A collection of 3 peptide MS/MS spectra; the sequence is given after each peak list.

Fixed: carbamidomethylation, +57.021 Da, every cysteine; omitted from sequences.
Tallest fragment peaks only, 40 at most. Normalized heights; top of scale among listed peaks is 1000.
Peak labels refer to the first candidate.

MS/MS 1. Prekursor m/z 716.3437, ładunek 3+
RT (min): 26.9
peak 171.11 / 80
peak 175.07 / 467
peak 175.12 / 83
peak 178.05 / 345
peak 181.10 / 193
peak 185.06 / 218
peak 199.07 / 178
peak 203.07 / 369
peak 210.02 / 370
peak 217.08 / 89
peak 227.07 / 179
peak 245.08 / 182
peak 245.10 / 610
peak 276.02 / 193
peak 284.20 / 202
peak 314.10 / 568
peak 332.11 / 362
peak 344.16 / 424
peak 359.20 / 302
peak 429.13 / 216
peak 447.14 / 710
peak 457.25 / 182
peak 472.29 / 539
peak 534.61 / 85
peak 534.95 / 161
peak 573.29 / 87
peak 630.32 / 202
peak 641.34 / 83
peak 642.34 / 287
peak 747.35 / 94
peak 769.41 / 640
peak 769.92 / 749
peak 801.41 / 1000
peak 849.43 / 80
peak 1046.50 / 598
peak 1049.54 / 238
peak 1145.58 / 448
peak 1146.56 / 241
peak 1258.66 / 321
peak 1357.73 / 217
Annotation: 175.07 a2, 175.12 y1, 185.06 b2-H2O, 199.07 internal SE-H2O, 203.07 b2, 217.08 internal SE, 227.07 internal ED-H2O, 245.08 internal ED, 245.10 internal PM(ox), 314.10 b3-H2O, 332.11 b3, 344.16 internal VPM(ox), 359.20 y3, 429.13 b4-H2O, 447.14 b4, 457.25 internal PM(ox)VL, 472.29 y4, 573.29 y10++, 747.35 y6, 769.41 y14-CH4SO++, 769.92 y14-CH4SO++ isotope, 801.41 y14++, 1046.50 y9, 1145.58 y10, 1258.66 y11, 1357.73 y12
Leading candidate: DSEDVPM(ox)VLVGNKCDLPSR - very high, 98%

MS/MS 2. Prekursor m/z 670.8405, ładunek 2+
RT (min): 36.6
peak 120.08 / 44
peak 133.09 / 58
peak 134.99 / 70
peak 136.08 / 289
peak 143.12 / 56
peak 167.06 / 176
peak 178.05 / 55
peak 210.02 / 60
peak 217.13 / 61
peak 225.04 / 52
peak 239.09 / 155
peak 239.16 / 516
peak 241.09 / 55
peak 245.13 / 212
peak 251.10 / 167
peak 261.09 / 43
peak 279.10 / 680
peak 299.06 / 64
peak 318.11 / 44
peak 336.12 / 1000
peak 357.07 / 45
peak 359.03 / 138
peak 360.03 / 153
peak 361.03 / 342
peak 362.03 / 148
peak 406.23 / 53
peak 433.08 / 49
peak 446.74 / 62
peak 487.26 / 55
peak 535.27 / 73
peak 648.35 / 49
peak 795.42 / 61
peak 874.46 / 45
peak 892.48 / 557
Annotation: 120.08 F immonium, 136.08 Y immonium, 406.23 y4, 446.74 y8++, 535.27 y5, 648.35 y6, 795.42 y7, 874.46 y8-H2O, 892.48 y8
Leading candidate: EYGVPFLETSAK - high, 90%

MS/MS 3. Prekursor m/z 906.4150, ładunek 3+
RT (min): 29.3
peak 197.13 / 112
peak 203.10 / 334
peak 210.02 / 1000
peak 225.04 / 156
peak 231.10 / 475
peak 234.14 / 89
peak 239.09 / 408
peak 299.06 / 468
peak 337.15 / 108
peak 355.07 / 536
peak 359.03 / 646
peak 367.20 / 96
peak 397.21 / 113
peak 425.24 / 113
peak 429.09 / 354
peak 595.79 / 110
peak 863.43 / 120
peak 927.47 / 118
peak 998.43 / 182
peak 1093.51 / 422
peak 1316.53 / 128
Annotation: 203.10 a2, 231.10 b2, 234.14 y2, 337.15 y5-H2O++, 397.21 y3, 425.24 internal PVLD, 595.79 b10++, 863.43 b7, 998.43 y8, 1093.51 b9
Leading candidate: TELNYKNTEPVLDSDGSYFM(ox)YSK - high, 90%

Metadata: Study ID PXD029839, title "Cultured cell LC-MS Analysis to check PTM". The sample under study is from Homo sapiens. Proteins were subjected to digestion with trypsin. Instrument: LTQ Orbitrap Velos (fragmentation by HCD).